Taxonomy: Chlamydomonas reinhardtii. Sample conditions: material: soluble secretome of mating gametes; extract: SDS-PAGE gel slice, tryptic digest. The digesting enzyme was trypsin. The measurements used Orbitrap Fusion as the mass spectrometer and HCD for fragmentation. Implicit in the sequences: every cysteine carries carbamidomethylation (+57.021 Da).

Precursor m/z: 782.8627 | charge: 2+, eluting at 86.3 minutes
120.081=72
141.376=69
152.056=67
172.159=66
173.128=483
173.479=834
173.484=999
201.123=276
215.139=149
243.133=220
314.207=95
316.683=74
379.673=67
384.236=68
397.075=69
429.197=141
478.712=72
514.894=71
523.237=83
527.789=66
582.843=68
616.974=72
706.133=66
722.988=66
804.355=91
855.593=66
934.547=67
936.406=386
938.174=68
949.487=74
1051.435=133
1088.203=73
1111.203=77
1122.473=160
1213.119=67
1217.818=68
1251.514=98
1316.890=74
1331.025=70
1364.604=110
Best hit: SIIEADPNMANMMK
Estimated probability: 0.90
Formula: C64H109N17O22S3 | Theoretical neutral mass: 1563.7095 Da | Precursor error: +0.8 ppm | Share of listed intensity explained: 33% | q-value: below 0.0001 | From protein: STI1/HOP DP domain-containing protein (CHLRE_03g173350v5, A0A2K3DX75) | Position in protein: 147-160 | Taxon: Chlamydomonas reinhardtii
Matched peaks: 173.128 [a2] | 936.406 [y8] | 201.123 [b2] | 1122.473 [y10] | 429.197 [internal IEAD] | 1051.435 [y9] | 1364.604 [y12] | 1251.514 [y11] | 314.207 [b3] | 523.237 [y4]